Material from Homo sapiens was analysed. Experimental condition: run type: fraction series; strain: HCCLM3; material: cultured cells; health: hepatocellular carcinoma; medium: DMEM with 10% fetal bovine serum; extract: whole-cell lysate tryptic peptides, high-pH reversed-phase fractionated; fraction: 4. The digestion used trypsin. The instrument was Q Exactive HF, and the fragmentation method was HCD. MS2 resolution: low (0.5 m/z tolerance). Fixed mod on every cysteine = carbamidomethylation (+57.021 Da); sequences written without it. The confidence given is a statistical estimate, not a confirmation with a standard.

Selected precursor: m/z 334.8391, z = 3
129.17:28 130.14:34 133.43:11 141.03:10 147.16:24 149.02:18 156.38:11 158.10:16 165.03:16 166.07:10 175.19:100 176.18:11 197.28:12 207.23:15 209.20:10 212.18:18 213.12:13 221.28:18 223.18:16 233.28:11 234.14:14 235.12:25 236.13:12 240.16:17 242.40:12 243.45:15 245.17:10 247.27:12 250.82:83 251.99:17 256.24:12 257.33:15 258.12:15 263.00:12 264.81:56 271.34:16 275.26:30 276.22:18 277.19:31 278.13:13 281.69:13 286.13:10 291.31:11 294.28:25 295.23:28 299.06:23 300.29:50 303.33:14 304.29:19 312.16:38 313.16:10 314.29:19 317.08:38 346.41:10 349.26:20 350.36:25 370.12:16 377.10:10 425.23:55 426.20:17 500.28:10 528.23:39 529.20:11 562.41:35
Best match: M[+15.9949]GVHHLHR
Match confidence: very likely, 95%
Calculated monoisotopic mass: 1001.4978 Da | Precursor error: -2.3 ppm | Share of listed intensity explained: 26% | Bond coverage: 5 of 7 | From protein: Tight junction-associated protein 1 (TJAP1, Q5JTD0) | Protein's organism: Homo sapiens | Precursor neutral mass: 1001.495 Da | Order not shown by the fragments: M1-V3
Assigned peaks: 175.19 (y1), 312.16 (y2), 425.23 (y3), 562.41 (y4), 281.69 (y4^2+), 350.36 (y5^2+), 304.29 (b3), 221.28 (b4^2+), 346.41 (b6^2+), 277.19 (b7^3+), 426.20 (y3 iso1)